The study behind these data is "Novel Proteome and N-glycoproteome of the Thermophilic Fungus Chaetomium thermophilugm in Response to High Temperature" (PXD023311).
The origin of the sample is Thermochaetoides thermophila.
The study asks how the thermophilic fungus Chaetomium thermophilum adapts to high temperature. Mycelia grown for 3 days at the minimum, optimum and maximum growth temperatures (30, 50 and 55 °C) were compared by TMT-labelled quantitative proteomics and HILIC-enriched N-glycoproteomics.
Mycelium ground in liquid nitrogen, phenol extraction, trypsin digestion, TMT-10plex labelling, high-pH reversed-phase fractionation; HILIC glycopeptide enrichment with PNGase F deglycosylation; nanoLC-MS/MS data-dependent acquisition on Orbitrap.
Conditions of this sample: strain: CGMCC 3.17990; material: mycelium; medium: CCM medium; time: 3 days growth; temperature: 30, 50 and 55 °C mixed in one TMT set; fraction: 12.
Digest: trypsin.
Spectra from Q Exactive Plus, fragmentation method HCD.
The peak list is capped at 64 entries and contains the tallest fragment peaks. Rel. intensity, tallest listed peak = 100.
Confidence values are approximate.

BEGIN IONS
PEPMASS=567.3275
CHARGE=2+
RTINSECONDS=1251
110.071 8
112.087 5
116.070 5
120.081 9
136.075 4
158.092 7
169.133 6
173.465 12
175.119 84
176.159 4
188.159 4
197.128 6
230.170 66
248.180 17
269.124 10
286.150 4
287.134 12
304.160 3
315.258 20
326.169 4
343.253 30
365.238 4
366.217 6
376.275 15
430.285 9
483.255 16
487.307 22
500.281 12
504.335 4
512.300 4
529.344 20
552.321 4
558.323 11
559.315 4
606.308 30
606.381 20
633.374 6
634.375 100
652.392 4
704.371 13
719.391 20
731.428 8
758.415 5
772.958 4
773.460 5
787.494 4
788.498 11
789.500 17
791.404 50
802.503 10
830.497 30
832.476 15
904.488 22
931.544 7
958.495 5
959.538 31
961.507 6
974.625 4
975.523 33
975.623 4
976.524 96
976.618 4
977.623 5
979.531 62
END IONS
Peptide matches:
- [+229.1629]-LSGFPVER [high, 99%]
Mods: a TMT 6/10/11-plex tag on the N-terminus | Elemental formula: C49[13C]4H85N12[15N]O14 | Bonds covered: 7 of 7 | Protein match: L-lactate dehydrogenase (CTHT_0055530, G0SC13) | Position in protein: 138-145 | Organism: Chaetomium thermophilum | Order taken from the database: none
Ions assigned:
Imm-R-NH3 112.087
Imm-F 120.081
y1-NH3 158.092
int. PV-CO 169.133
y1 175.119
int. PV 197.128
intact tag 230.170
y2-H2O 286.150
y2-NH3 287.134
y2 304.160
a1 315.258
int. PVE 326.169
b1 343.253
b2 430.285
y4-NH3 483.255
b3 487.307
y4 500.281
p-H2O^2+ 558.323
a4 606.381
b4 634.375
y6 704.371
b5 731.428
y7 791.404
a6 802.503
b6 830.497
a7 931.544
b7 959.538